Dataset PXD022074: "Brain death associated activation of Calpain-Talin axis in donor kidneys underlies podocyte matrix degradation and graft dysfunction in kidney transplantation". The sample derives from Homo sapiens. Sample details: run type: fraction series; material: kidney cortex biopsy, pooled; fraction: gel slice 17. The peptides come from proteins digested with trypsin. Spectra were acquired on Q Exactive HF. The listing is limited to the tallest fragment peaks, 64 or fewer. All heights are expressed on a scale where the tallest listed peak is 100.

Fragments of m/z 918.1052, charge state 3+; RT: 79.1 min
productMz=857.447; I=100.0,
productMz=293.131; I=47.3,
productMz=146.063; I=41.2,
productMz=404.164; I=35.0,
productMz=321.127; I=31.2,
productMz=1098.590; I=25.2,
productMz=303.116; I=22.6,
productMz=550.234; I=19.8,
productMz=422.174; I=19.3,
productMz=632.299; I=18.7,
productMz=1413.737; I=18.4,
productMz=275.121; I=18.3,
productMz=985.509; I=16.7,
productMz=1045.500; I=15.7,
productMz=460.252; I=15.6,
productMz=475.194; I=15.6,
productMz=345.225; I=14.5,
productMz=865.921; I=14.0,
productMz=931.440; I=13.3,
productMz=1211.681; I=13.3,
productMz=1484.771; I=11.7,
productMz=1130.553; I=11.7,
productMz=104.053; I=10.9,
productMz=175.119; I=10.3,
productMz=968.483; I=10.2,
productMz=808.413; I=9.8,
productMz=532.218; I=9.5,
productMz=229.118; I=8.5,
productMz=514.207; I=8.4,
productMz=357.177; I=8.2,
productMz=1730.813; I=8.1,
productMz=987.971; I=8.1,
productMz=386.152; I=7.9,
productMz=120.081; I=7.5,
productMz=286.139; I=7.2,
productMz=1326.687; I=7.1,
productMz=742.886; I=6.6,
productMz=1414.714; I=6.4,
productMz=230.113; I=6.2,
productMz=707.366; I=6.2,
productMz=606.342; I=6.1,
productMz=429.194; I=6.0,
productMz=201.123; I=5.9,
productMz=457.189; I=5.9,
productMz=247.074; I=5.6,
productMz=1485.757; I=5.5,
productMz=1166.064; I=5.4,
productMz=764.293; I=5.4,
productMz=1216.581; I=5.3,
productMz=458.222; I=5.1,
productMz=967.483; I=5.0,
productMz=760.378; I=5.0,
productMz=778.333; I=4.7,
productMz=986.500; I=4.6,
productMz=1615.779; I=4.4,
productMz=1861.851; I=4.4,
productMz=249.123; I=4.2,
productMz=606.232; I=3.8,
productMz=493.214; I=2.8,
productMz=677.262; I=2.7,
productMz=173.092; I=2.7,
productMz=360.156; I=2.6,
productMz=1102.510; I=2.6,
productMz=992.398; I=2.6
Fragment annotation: 104.05 = Imm-M, 120.08 = Imm-F, 146.06 = a1, 173.09 = internal TA, 175.12 = y1, 201.12 = internal ID-28, 229.12 = internal ID, 230.11 = internal TAG, 247.07 = internal MD, 249.12 = internal FT, 286.14 = internal GID, 293.13 = a2, 303.12 = b2-18, 321.13 = b2, 345.23 = y3, 357.18 = internal AGID, 360.16 = internal DLM, 404.16 = b3-18, 422.17 = b3, 460.25 = y4, 475.19 = b4-18, 493.21 = b4, 532.22 = b5-18, 550.23 = b5, 606.34 = y11^2, 632.30 = y6, 707.37 = y13^2, 742.89 = y14^2, 778.33 = b7, 808.41 = y15^2, 857.45 = y8, 865.92 = y16^2, 931.44 = y17^2, 967.48 = y9-18, 968.48 = y9-17, 985.51 = y9, 987.97 = y18^2, 1045.50 = y19^2, 1098.59 = y10, 1130.55 = y21^2, 1166.06 = y22^2, 1211.68 = y11, 1216.58 = y23^2, 1326.69 = y12, 1413.74 = y13, 1484.77 = y14, 1730.81 = y16, 1861.85 = y17
Top hit: [+42.0106]-MFTAGIDLMDMASDILQPKGDDVAR (confidence 0.85)
Molecular formula: C117H190N30O40S3 | Matched intensity: 88% | Protein's organism: Homo sapiens | Neutral mass: 2751.294 Da | Order taken from the database: M1-F2, P18-K19, G20-D21, V23-A24